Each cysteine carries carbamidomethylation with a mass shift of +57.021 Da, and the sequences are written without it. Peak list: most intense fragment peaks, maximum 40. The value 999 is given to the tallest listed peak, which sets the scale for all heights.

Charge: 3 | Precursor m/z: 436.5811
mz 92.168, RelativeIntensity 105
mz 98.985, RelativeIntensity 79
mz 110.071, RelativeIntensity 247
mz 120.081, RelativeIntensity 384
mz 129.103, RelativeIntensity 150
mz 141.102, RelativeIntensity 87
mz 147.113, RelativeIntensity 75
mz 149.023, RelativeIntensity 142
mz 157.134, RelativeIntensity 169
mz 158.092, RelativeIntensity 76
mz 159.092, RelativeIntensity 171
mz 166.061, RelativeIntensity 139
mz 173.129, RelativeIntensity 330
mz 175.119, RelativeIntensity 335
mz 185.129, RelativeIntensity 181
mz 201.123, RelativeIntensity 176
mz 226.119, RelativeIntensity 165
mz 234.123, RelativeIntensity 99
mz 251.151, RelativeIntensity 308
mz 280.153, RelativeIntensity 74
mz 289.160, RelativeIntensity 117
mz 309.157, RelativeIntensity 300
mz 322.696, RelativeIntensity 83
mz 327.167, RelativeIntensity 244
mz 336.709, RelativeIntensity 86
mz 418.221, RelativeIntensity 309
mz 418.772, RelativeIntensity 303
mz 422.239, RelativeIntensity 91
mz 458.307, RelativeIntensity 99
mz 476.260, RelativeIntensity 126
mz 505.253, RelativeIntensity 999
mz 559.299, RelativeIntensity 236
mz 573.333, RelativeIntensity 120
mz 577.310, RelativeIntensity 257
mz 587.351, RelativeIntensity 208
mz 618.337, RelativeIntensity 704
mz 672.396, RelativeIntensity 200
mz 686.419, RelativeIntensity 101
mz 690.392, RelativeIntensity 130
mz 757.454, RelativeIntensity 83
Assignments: y1 +R (175.119), y3 +GW (418.221), y4 +S (505.253), y5 +I (618.337), b2 +IH (251.151), b4 +PQ (476.260), b5 +T (577.310), b5++ (289.160), b6 +I (690.392), y1-NH3 (158.092), b5-H2O (559.299), b5-H2O++ (280.153), internal IS-CO (173.129), internal IS (201.123), internal PQ (226.119), internal PQT-H2O (309.157), internal PQT (327.167), Imm-H (110.071), Imm-W (159.092)
Possible peptides:
- IHPQTIISGWR	99%
Elemental formula: C60H94N18O15 | Bond coverage: 7 of 10 | From protein: T-complex protein 1 subunit beta (Cct2, P80314) | Taxon: Mus musculus | Observed mass: 1306.721 Da | Order not shown by the fragments: I1-H2, P3-Q4, G9-W10

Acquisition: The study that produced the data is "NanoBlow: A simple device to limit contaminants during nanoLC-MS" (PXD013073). organism=Mus musculus. The sample: material: brain tryptic digest; dose: 100 ng peptide injected. Cleaved with trypsin. Data were collected with HCD fragmentation on Q Exactive.